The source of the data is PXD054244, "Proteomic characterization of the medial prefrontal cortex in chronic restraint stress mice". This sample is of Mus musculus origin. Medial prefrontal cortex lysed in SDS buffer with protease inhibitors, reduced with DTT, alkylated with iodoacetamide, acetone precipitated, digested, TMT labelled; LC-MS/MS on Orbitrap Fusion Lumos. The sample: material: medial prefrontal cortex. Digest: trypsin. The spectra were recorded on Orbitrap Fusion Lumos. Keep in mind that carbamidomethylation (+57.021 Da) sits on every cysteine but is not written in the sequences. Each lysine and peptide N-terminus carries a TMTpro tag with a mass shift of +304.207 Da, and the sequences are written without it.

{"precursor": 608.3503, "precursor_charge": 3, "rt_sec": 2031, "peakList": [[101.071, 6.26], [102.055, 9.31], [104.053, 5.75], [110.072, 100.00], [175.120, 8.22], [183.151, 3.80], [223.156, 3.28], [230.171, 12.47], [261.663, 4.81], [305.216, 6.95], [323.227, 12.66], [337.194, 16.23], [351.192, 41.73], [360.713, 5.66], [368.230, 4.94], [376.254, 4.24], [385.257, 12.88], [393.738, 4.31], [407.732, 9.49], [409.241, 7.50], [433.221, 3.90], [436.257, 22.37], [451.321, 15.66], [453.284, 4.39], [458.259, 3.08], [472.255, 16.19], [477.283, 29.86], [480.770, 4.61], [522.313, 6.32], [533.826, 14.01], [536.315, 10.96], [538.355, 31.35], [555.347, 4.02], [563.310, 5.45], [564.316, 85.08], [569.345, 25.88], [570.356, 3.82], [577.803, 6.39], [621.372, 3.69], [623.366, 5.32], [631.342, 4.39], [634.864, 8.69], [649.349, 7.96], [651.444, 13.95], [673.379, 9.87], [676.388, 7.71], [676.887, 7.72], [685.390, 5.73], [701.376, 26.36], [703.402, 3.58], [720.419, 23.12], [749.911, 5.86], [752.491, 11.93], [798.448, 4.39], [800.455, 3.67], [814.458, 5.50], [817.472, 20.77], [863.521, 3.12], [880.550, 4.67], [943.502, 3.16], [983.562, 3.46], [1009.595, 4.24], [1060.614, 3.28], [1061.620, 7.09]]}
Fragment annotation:
- 451.321: y1 +K
- 538.355: y2 +S
- 651.444: y3 +L
- 752.491: y4 +T
- 880.550: y5 +Q
- 1009.595: y6 +E
- 436.257: b1 +M
- 564.316: b2 +Q
- 701.376: b3 +H
- 351.192: b3(2+)
- 814.458: b4 +L
- 407.732: b4(2+)
- 943.502: b5 +E
- 472.255: b5(2+)
- 368.230: y4-17(2+)
- 863.521: y5-17
- 621.372: y8-18(2+)
- 685.390: y9-18(2+)
- 577.803: b7-18(2+)
- 536.315: a2
- 673.379: a3
- 101.071: imm. Q
- 102.055: imm. E
- 104.053: imm. M
- 110.072: imm. H
- 305.216: tag ion
Top candidate: MQHLEQTLSK [99%]
Elemental formula: C67[13C]14H137N17[15N]4O23S
Calculated mass: 1822.0268 Da
Matched intensity: 59%
Backbone bonds with an ion: 9 of 9
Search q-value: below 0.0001
Order not shown by the fragments: none